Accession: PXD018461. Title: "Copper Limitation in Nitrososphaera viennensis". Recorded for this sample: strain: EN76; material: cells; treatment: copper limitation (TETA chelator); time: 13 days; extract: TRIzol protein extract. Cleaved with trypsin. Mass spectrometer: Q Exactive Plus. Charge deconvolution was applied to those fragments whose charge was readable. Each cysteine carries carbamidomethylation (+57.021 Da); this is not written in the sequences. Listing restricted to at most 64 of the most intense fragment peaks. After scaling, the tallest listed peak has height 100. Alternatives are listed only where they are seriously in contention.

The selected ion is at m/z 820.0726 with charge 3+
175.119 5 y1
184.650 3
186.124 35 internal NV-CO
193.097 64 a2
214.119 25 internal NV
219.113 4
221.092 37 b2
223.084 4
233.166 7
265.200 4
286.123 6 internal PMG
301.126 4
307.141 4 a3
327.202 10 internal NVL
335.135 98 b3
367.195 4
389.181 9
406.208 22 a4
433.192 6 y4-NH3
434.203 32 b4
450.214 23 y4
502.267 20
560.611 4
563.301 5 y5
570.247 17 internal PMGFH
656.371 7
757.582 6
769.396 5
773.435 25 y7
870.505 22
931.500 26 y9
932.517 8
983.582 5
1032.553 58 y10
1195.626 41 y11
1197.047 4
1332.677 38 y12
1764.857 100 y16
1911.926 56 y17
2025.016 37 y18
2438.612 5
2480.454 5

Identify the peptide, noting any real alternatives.
GYNVLFPMGFHYTGTPILGMSR
Est. probability: 99%

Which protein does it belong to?
Leucine--tRNA ligase (leuS, A0A060HQ85), residues 70 to 91.

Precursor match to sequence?
Against the calculated m/z of 820.0731, the error is -0.6 ppm.

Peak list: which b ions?
b2, b3 and b4.

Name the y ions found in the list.
y1, y4, y5, y7, y9, y10, y11, y12, y16, y17 and y18.